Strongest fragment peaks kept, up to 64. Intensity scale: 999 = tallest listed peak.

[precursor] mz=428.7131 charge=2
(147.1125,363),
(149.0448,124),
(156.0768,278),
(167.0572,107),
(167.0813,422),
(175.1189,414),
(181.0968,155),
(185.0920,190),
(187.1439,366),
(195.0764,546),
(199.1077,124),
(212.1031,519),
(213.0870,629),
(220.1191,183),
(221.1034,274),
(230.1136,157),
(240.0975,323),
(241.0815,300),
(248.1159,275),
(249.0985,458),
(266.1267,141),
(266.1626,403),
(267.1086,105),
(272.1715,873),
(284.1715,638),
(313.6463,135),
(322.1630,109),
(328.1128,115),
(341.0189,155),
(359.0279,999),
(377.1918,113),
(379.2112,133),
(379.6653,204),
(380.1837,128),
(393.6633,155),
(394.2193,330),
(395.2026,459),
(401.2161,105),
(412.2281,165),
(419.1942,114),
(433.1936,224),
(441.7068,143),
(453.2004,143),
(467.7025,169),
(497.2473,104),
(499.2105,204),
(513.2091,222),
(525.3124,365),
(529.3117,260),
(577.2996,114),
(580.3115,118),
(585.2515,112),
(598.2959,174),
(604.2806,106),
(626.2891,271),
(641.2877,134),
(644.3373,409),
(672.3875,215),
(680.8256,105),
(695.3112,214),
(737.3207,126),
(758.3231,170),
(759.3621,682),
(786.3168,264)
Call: PDDKEPR (near certain, 99%)
Mods: none | Chemical formula: C35H57N11O14 | Theoretical neutral mass: 855.4086 Da | Mass error: +3.5 ppm | Cleavages seen: 6 of 6 | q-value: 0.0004 | Measured neutral mass: 855.412 Da | Peptide ends: one end was not made by the enzyme | Stretches of unproven order: none
Peak identities:
272.1715  y(2)
759.3621  y(6)
213.0870  b(2)
195.0764  b(2)-H2O
175.1189  y(1)
644.3373  y(5)
529.3117  y(4)
185.0920  a(2)
380.1837  y(6)++
328.1128  b(3)
585.2515  b(5)
401.2161  y(3)

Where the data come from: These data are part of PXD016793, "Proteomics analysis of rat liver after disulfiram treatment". The sample was obtained from Rattus norvegicus. Experimental condition: strain: Sprague-Dawley; material: liver; treatment: none (standard diet alone); dose: 0 mg/kg body weight; medium: standard diet; time: 12 weeks. Peptides were produced with trypsin as the protease. The mass spectrometer used was Q Exactive, with HCD as the fragmentation method.